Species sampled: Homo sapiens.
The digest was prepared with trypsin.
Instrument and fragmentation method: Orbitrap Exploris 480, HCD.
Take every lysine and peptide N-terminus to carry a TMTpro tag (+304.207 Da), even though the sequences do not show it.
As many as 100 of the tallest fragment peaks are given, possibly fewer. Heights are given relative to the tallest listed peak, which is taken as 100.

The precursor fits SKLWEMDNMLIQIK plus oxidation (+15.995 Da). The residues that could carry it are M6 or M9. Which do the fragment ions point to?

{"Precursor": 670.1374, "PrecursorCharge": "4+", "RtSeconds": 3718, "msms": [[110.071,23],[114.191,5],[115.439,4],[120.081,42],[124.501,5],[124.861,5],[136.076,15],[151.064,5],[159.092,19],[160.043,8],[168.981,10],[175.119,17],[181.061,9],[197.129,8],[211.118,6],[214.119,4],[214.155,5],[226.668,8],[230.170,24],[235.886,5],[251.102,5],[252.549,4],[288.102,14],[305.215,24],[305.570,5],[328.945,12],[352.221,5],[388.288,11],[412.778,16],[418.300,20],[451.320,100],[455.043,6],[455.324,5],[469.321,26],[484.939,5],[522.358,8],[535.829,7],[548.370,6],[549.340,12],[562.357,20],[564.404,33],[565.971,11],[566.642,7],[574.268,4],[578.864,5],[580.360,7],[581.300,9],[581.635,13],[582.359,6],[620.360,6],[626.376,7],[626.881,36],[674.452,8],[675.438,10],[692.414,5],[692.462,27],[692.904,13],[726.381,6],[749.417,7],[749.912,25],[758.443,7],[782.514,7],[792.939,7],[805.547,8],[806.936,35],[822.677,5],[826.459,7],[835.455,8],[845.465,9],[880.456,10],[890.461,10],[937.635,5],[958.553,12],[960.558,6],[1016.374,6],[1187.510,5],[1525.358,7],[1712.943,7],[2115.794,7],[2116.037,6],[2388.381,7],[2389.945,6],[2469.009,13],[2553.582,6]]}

Modification at M9 explains b7++ at 749.912 and b8++ at 806.936; modification at M6 does not. M9 carries the modification: SKLWEMDNM[+15.9949]LIQIK.

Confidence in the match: 99%
Fragment ions:
451.320	y1 +K
564.404	y2 +I
692.462	y3 +Q
805.547	y4 +I
412.778	b2++ +SK
937.635	b3 +L
469.321	b3++
562.357	b4++ +W
626.881	b5++ +E
749.912	b7++ +MD
806.936	b8++ +N
880.456	b9++ +M[+15.9949]
674.452	y3-H2O
675.438	y3-NH3
159.092	imm. W
305.215	cleaved tag